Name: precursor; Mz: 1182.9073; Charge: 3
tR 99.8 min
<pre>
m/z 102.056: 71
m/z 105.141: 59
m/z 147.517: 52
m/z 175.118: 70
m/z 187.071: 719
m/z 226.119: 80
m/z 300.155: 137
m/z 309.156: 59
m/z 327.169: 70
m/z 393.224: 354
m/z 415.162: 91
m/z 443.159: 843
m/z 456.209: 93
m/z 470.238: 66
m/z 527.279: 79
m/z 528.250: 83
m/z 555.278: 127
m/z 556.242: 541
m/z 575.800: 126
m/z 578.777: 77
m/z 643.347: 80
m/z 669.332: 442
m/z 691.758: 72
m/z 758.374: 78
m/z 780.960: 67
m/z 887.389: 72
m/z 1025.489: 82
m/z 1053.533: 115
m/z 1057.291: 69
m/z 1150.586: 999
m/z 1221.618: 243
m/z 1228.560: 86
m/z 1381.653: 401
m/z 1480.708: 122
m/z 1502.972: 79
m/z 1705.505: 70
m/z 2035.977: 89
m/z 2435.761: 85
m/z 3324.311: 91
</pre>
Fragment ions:
ion	m/z
y1 +R	175.12
y3 +FA	393.22
y9	1053.53
y10 +P	1150.59
y10^2+	575.80
y11 +A	1221.62
y12 +C[+57.0215]	1381.65
y13 +V	1480.71
b4	443.16
b5 +L	556.24
b6 +I	669.33
b11	1228.56
y8-NH3^2+	470.24
b9-H2O	1025.49
a4	415.16
a5	528.25
internal-GE	187.07
internal-PAG	226.12
internal-LGE	300.16
internal-PAGTE	456.21
internal-PAGTEV	555.28
internal-PPTAYI	643.35
E immonium	102.06
Candidates:
* C[+39.9949]LGELIC[+57.0215]TLNAANVPAGTEVVC[+57.0215]APPTAYIDFAR (less likely)

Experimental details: The sample was taken from Mus musculus. Sample details: strain: C57BL/6J; material: hippocampus; time: 7 days after status epilepticus induction. Peptides were generated by digestion with trypsin. The experiment used Q Exactive as its mass spectrometer.